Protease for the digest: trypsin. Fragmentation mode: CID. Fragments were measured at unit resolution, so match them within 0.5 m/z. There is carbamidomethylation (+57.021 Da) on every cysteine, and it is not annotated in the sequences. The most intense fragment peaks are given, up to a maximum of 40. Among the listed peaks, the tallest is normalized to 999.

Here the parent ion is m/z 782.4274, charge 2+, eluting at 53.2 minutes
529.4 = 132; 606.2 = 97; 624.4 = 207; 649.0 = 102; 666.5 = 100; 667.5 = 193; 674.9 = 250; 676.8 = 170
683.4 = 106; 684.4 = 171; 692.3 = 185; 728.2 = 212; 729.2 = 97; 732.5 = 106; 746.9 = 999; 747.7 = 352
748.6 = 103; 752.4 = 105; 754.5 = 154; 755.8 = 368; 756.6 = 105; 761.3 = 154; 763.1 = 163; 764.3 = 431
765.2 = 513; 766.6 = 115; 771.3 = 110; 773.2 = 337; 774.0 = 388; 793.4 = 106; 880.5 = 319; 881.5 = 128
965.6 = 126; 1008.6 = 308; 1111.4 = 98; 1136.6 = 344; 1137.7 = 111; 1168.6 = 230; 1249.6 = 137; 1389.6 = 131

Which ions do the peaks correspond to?
529.4: y_4
674.9: y_11^2
684.4: b_6
692.3: y_5
771.3: b_7
773.2: parent-H2O^2
793.4: y_6
880.5: y_7
881.5: y_7 isotope
1008.6: y_8
1136.6: y_9
1137.7: y_9 isotope
1249.6: y_10
1389.6: b_12

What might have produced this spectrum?
SQVLQQSTYQLLR
Estimated probability: 0.99

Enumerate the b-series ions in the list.
b6, b7 and b12.

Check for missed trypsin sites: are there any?
There are none.

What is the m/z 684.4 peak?
You are looking at b_6 at m/z 684.4, which corresponds to the first 6 residues (SQVLQQ), charge 1+.